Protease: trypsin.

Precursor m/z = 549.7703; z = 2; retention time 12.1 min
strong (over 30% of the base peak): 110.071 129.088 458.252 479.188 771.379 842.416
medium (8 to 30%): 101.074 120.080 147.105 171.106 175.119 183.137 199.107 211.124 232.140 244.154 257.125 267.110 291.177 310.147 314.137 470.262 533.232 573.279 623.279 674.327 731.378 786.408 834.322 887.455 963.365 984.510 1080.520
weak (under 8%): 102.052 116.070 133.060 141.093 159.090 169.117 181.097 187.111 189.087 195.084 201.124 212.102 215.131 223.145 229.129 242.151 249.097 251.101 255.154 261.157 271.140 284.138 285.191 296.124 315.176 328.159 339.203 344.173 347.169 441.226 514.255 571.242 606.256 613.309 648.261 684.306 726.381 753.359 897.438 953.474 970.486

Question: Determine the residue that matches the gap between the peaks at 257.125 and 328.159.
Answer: The spacing of 71.034 matches alanine (A), whose residue mass is 71.037.

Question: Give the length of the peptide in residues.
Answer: Residue count: 9.

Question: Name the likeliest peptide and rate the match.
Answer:
#1 QQAPTDPWR (very strong)

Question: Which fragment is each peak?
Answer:
175.12 → y1
458.25 → y3
573.28 → y4
674.33 → y5
771.38 → y6
842.42 → y7
257.13 → b2
328.16 → b3
344.17 → y2-NH3
441.23 → y3-NH3
310.15 → b3-H2O
623.28 → b6-H2O
229.13 → a2
296.12 → internal-PTD-H2O
314.14 → internal-PTD
159.09 → imm W

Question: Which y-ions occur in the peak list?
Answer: y1, y3, y4, y5, y6 and y7.

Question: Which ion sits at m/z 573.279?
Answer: mz=573.279; ion=y4; description=the last 4 residues (DPWR), charge 1+

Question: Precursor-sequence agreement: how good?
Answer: The deviation from the calculated m/z of 549.7700 is +0.6 ppm.

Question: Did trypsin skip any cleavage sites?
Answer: Count: 0.